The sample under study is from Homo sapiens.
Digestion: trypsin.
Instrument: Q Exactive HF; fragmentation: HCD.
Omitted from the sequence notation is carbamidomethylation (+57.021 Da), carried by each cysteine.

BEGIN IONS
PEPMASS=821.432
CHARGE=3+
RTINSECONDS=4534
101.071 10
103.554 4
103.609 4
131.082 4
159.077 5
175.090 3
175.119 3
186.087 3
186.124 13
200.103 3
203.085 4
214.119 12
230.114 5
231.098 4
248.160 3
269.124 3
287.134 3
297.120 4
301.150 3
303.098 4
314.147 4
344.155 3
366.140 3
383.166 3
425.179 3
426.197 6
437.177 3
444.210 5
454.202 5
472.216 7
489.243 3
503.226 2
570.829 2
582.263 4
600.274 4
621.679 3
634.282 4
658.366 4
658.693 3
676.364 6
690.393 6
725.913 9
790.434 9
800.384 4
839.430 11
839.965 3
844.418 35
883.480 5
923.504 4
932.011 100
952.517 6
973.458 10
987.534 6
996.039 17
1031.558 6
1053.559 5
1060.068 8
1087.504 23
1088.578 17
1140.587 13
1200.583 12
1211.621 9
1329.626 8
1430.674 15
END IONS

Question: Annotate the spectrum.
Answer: 101.071 is Q immonium, 131.082 is a2, 159.077 is b2, 175.119 is y1, 186.087 is int QG, 186.124 is y3-18^2+, 200.103 is int AQ, 230.114 is int TQ, 269.124 is b3-18, 287.134 is b3, 301.150 is int ATQ, 314.147 is int AQGG, 344.155 is b4, 383.166 is b5-18, 454.202 is b6-18, 472.216 is b6, 570.829 is y10^2+, 582.263 is b7-18, 600.274 is b7, 690.393 is y13^2+, 725.913 is y14^2+, 839.965 is y16^2+, 883.480 is y17^2+, 923.504 is y18-17^2+, 932.011 is y18^2+, 987.534 is y19-17^2+, 996.039 is y19^2+, 1031.558 is y20^2+, 1060.068 is y21^2+, 1088.578 is y22^2+

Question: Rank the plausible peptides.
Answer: SAQGGAQPSVEAPAAPRPTATQLTR (0.99)

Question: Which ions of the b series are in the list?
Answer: b2, b3, b4, b6 and b7.

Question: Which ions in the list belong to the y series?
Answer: y1, y10, y13, y14, y16, y17, y18, y19, y20, y21 and y22.

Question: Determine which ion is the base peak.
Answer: m/z 932.011 is assigned as y18^2+, that is, the last 18 residues (PSVEAPAAPRPTATQLTR), charge 2+.

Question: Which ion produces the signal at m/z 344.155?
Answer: Peak at m/z 344.155, assigned b4: the first 4 residues (SAQG), charge 1+.